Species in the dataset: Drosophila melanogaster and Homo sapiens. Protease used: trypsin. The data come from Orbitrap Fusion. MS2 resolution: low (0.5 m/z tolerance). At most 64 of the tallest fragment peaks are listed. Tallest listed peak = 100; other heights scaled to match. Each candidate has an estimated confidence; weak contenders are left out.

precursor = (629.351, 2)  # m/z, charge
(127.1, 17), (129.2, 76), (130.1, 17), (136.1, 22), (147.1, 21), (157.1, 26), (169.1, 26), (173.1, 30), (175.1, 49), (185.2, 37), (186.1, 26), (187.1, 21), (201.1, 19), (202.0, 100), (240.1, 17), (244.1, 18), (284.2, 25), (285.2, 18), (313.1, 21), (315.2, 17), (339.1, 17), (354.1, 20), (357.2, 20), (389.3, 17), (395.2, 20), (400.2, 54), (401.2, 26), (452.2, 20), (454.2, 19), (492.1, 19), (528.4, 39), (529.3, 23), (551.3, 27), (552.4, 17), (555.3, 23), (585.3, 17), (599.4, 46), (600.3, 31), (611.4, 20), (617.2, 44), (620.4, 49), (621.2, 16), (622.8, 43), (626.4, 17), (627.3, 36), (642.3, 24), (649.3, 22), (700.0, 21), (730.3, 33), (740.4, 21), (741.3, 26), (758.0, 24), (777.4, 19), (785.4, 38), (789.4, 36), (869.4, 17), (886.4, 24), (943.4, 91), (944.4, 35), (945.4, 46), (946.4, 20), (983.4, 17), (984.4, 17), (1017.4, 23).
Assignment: SNIGGVIYGLHK - almost certain, 99%
Modified residues: none
Intensity explained: 37%
Bond coverage: 8 of 11
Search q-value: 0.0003
What each peak is:
147.1 y_1
284.2 y_2
454.2 y_4
617.2 y_5
730.3 y_6
886.4 y_8
943.4 y_9
202.0 b_2
315.2 b_3
129.2 y_1-18
599.4 y_5-18
869.4 y_8-17
354.1 b_4-18
528.4 b_6 or y_10^2
620.4 parent-18^2
136.1 Imm-Y
944.4 y_9 iso1